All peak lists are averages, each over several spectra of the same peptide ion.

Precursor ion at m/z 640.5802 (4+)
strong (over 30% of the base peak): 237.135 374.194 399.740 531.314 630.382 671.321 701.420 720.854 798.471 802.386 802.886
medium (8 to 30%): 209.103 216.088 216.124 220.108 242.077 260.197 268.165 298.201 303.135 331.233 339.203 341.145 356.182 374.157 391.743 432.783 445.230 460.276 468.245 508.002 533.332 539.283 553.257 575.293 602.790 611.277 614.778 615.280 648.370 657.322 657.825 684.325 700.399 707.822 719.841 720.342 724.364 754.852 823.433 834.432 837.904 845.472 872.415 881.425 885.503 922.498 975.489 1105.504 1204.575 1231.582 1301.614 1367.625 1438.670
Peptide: VHHAYDSDRFLVYASPAVAEALK, probability 0.99
Elemental formula: C117H175N31O34
Protein: Ribonuclease G (rng, P0A9J0)
Protein's organism: Escherichia coli
Residues the ladder does not order: V1-H2, Y5-F10, L22-K23
Labelled peaks:
209.103  int. HA
237.135  b2
260.197  y2
268.165  int. PAV
331.233  y3
339.203  int. PAVA
356.182  b3-H2O
374.194  b3
399.740  y8(2+)
445.230  b4
460.276  y4
468.245  int. PAVAE
531.314  y5
539.283  int. PAVAEA
614.778  b10(2+)
615.280  b10(2+) iso1
630.382  y6
671.321  b11(2+)
701.420  y7
720.854  b12(2+)
798.471  y8
802.386  b13(2+)
802.886  b13(2+) iso1
837.904  b14(2+)
872.415  b15-H2O(2+)
881.425  b15(2+)
885.503  y9

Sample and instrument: Sample organism: Escherichia coli. Tandem mass spectra were obtained by HCD.